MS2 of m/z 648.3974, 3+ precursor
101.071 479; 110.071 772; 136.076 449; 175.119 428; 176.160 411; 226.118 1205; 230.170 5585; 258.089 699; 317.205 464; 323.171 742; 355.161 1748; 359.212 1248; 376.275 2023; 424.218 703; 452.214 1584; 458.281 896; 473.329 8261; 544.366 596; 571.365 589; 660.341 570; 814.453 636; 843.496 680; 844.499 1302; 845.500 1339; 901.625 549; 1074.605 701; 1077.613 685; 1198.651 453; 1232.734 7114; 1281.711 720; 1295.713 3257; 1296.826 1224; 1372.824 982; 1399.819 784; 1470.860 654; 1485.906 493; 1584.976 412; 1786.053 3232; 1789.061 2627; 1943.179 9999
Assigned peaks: 230.170 [whole tag], 359.212 [b1+], 376.275 [y1+], 458.281 [b2+], 473.329 [y2+], 544.366 [y3+], 571.365 [b3+], 814.453 [b5+], 901.625 [y4+], 1372.824 [y8+], 1399.819 [b8+], 1470.860 [b9+], 1485.906 [y9+], 1584.976 [y10+], 1943.179 [prec+]
ID: [+229.1629]-EVINEVEK[+229.1629]APK[+229.1629]
Match probability: 0.99
Next best: n/a
Theoretical neutral mass: 1942.1708 Da
Matched intensity: 50%
Backbone bonds with an ion: 8 of 10
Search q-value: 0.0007
Organism: Homo sapiens
Neutral mass: 1942.170 Da
Residues whose order the peaks leave open: N4-E5, V6-E7

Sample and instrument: The biological material was derived from Homo sapiens. The sample: material: esophageal biopsy; multiplexed: Barrett's esophagus, paired adjacent normal and non-Barrett's control biopsies. The digestion used trypsin. Note that the instrument was Q Exactive HF-X. Peaks come from MaxQuant's processed lists, in which most multiply charged fragments are given as 1+.